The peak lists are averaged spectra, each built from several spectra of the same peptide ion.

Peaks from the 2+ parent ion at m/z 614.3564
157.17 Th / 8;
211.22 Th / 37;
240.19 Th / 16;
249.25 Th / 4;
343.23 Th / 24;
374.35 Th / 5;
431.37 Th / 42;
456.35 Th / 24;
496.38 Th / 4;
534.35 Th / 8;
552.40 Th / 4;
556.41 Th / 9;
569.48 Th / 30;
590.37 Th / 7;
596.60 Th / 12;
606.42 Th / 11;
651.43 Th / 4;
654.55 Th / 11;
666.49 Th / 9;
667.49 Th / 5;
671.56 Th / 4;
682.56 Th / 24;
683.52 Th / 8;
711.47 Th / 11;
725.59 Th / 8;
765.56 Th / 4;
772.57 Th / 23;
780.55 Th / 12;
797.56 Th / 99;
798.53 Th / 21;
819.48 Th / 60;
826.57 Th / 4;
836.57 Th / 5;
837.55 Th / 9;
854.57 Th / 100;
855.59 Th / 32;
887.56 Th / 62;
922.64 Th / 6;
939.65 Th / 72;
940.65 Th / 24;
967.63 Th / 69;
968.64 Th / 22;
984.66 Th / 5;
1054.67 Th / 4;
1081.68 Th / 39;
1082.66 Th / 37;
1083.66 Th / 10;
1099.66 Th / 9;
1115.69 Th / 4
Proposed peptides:
#1 RAVELLDGINK | near certain, 99%
PTMs: none
Molecular formula: C53H94N16O17
Theoretical neutral mass: 1226.6983 Da
Share of listed intensity explained: 59%
Ion assignments: {"b2-NH3": 211.22, "y3": 374.35, "y4": 431.37, "b4": 456.35, "b5-NH3": 552.40, "b5": 569.48, "a6": 654.55, "b6": 682.56, "b6 iso1": 683.52, "y7": 772.57, "b7-NH3": 780.55, "b7": 797.56, "b7 iso1": 798.53, "a8": 826.57, "b8-H2O": 836.57, "b8-NH3": 837.55, "b8": 854.57, "b8 iso1": 855.59, "b9": 967.63, "b9 iso1": 968.64, "y10-NH3": 1054.67, "b10": 1081.68}

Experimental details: The biological material was derived from Zea mays. For these spectra the fragmentation method was HCD. Fragment tolerance: 0.5 m/z.